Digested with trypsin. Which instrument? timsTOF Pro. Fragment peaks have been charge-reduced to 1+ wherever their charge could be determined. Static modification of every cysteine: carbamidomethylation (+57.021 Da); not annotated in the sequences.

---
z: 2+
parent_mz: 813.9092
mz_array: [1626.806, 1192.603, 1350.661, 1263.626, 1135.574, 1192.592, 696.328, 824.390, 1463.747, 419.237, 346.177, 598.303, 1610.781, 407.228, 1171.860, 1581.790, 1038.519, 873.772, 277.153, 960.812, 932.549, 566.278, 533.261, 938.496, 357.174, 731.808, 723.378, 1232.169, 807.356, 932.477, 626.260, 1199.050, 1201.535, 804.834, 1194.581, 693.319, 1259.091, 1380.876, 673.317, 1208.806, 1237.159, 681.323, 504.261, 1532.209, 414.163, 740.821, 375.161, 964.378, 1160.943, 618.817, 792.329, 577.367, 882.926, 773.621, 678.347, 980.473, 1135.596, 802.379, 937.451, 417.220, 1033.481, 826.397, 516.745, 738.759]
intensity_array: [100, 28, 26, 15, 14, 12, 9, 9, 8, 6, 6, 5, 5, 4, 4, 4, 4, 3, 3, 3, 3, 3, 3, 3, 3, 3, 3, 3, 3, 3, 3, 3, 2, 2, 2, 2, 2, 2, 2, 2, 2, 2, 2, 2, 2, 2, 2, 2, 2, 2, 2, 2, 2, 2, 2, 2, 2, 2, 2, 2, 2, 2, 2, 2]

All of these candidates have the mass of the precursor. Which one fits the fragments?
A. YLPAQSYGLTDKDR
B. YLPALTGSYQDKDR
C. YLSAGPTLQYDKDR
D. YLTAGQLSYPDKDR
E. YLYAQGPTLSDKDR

Result: C, YLSAGPTLQYDKDR. The b and y ion matches total 4 for A, 5 for B, 10 for C, 4 for D and 5 for E.

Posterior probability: 99%
Marked peaks: precursor at 1626.806, y12 at 1350.661, y11 at 1263.626, y9 at 1135.574, y10 at 1192.592, y5 at 696.328, y6 at 824.390, y13 at 1463.747, b3-H2O at 346.177, y8 at 1038.519, b2 at 277.153, y4 at 533.261, y13-H2O^2 at 723.378, y6-NH3 at 807.356